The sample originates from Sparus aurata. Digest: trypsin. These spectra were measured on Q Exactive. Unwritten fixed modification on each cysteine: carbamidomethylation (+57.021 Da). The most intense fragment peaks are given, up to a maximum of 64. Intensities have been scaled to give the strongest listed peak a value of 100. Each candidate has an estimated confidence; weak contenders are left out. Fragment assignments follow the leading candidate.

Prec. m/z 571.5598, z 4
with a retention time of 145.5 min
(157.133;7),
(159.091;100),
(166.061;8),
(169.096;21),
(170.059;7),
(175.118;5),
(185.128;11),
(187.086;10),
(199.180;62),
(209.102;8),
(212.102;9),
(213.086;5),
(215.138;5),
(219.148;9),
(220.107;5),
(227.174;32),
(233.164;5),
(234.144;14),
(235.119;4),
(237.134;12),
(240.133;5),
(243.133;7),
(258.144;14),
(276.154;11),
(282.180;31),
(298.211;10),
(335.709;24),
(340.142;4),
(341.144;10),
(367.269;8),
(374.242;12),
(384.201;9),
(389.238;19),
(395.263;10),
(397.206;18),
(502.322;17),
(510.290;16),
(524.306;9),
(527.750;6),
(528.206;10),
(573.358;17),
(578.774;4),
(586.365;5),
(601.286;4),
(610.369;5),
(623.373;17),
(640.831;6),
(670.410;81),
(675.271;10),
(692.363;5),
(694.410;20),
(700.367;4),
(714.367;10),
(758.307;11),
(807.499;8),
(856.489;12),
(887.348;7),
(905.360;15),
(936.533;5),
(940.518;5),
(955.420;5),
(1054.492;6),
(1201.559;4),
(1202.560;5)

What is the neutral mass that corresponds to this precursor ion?
A neutral mass of 2282.210 Da follows from (m/z − 1.00728) × 4.

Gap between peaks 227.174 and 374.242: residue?
The two peaks differ by 147.068; this matches phenylalanine (F), residue mass 147.068.

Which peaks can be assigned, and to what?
{"immonium W": 159.09, "y6": 670.41, "a2": 199.18, "b2": 227.17, "internal-PAL": 282.18, "y6^2+": 335.71, "internal-PA": 169.10, "y3": 389.24, "y5": 573.36, "y4": 502.32, "b9-H2O^2+": 510.29, "y2-H2O": 258.14, "internal-VH": 237.13, "b3": 374.24, "y7": 856.49, "y2": 276.15, "internal-AL": 185.13, "internal-ALL": 298.21, "b12^2+": 714.37, "internal-PALL": 395.26, "internal-PNE": 341.14, "internal-PALLE": 524.31, "internal-PN": 212.10, "internal-FVH": 384.20, "internal-AL-CO": 157.13, "internal-LE": 243.13, "b11^2+": 640.83, "b5": 610.37, "internal-LE-CO": 215.14, "b8": 940.52, "internal-DP": 213.09}

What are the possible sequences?
LIFVHSKDPNEFWPALLEK (confident)